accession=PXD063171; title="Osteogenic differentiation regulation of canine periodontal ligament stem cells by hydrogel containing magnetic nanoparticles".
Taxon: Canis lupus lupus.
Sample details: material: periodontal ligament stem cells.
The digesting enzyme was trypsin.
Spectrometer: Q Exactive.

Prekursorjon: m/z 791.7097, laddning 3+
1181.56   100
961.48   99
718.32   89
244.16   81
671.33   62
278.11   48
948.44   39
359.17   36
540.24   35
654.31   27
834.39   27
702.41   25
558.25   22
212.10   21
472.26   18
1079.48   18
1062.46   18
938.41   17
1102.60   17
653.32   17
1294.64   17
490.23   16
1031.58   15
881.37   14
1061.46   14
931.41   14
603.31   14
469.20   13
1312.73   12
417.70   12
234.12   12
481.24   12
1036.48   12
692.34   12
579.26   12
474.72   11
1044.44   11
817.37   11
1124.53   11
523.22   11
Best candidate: (carb)-EKADAIYNMIGYPNFIMDPK [low, 45%] or other [low, 55%]
Neutral mass: 2372.107 Da
Assignments:
mz,ion
1181.56,y10+
961.48,y8+
718.32,internal PNFIMD
244.16,y2+
671.33,b6+
278.11,internal YN
948.44,b8+
359.17,internal PNF
540.24,b9++
654.31,b6-NH3+
834.39,b7+
558.25,b5+
212.10,internal PN
472.26,internal PNFI
1079.48,b9+
1062.46,b9-H2O+ 13C
653.32,b6-H2O+
1294.64,y11+
490.23,y4+
1061.46,b9-H2O+
931.41,b8-NH3+
603.31,y5+
469.20,b4-H2O+
417.70,b7++
481.24,y8++
474.72,b8++
817.37,b7-NH3+